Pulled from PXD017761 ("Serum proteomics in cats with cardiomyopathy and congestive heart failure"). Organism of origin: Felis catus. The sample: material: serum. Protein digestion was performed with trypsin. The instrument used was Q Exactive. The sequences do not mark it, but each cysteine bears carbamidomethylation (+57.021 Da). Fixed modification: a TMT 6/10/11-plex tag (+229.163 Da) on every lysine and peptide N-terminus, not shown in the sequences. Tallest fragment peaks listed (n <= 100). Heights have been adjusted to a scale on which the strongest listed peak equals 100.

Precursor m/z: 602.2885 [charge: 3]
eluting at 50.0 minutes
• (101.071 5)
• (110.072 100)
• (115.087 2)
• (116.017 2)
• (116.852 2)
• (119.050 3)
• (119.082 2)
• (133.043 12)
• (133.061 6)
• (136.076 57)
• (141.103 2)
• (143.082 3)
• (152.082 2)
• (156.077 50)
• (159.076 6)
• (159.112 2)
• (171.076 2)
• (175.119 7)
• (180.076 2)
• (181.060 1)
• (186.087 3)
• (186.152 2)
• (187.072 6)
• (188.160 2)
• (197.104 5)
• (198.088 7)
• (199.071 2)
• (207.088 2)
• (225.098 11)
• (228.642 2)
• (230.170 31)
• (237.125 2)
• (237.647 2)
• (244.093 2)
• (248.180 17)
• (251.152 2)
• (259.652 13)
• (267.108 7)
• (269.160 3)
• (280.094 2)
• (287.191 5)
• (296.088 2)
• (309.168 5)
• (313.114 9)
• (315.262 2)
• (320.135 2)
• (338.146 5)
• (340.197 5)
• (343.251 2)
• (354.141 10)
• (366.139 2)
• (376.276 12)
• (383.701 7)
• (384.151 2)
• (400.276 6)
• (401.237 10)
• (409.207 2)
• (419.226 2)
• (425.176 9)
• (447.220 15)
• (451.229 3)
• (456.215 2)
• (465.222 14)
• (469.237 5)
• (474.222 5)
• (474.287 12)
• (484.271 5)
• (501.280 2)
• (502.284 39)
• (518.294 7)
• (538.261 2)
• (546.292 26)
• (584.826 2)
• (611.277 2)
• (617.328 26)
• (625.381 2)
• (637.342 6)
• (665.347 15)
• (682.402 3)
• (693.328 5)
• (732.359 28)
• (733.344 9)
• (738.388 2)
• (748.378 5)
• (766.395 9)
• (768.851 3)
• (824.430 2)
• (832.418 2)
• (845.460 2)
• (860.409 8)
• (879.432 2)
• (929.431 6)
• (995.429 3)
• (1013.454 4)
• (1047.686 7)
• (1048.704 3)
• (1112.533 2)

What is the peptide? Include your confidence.
GNTYTCSVSHEALH
Chance of being right: 99%
Other contenders: none

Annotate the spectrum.
imm. H 110.072, imm. C(cam) 133.043, imm. Y 136.076, y1 156.077, int. SH-CO 197.104, int. SH-H2O 207.088, int. SH 225.098, whole tag 230.170, y2-H2O 251.152, int. HE 267.108, y2 269.160, b1 287.191, int. HEA-H2O 320.135, int. HEA 338.146, y3 340.197, int. SHE 354.141, b2 401.237, int. SHEA 425.176, y4-H2O 451.229, y4 469.237, a3 474.287, b3-H2O 484.271, b3 502.284, b4 665.347, y6 693.328, b11(2+) 733.344, b5-H2O 748.378, b5 766.395, b12(2+) 768.851, y8 879.432, b7 1013.454, b8 1112.533

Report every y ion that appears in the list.
y1, y2, y3, y4, y6 and y8.